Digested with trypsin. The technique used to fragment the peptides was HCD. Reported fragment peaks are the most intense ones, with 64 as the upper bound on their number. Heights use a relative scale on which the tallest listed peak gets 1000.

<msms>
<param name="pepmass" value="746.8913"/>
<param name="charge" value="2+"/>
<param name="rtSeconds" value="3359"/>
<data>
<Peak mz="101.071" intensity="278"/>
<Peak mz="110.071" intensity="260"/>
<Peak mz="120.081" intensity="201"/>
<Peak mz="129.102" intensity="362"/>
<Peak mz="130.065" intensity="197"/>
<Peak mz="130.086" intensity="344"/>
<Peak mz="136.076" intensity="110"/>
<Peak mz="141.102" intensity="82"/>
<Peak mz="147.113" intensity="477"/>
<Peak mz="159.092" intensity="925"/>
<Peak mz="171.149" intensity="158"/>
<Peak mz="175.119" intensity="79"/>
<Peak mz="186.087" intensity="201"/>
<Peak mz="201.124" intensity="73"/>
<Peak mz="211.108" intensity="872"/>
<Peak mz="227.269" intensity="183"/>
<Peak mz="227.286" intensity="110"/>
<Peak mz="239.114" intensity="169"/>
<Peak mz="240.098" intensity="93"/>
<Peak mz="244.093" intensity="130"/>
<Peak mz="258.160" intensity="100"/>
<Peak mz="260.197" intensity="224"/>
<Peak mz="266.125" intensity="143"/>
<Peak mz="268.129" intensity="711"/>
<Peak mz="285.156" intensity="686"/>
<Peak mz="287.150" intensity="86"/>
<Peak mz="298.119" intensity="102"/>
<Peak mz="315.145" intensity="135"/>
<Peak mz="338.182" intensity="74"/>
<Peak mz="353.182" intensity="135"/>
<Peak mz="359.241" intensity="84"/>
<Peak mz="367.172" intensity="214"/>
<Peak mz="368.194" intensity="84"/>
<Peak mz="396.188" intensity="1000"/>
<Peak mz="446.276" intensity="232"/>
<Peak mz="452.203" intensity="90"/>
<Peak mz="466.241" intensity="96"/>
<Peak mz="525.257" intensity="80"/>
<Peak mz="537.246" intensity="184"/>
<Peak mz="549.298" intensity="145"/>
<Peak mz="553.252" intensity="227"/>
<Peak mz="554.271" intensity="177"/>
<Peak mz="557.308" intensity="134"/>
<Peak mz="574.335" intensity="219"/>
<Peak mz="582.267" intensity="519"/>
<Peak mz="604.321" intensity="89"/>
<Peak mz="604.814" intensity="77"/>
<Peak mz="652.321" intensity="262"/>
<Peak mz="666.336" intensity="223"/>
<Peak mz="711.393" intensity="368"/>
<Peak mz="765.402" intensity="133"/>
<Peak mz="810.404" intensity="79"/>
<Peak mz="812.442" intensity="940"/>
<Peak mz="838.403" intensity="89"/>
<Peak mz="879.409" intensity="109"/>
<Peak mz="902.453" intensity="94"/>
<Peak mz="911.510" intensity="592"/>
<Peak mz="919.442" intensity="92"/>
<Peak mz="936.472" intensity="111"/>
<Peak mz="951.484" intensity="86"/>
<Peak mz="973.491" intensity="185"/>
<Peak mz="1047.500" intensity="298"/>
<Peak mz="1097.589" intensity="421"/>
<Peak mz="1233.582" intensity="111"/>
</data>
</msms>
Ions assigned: 147.113 y1 +K; 260.197 y2 +L; 446.276 y3 +W; 574.335 y4 +Q; 711.393 y5 +H; 812.442 y6 +T; 911.510 y7 +V; 1097.589 y8 +W; 549.298 y8^2+; 211.108 b2 +ID[Dehydrated]; 268.129 b3 +G; 396.188 b4 +Q; 582.267 b5 +W; 919.442 b8 +VTH; 1047.500 b9 +Q; 1233.582 b10 +W; 129.102 y1-18; 130.086 y1-17; 557.308 y4-17; 604.321 y9-18^2+; 604.814 y9-17^2+; 368.194 a4; 554.271 a5; 186.087 internal GQ; 201.124 internal VT; 239.114 internal TH; 266.125 internal HQ; 287.150 internal QW-28; 315.145 internal QW; 338.182 internal VTH; 367.172 internal THQ; 452.203 internal HQW; 466.241 internal VTHQ; 553.252 internal THQW; 101.071 imm Q; 110.071 imm H; 159.092 imm W
Peptide: ID[Dehydrated]GQWVTHQWLK, probability 90%
Mods: dehydration on D2 | Elemental formula: C71H101N19O17 | Precursor mass error: +3.9 ppm | Explained intensity: 74% | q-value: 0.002 | Measured neutral mass: 1491.768 Da | Order not shown by the fragments: I1-D2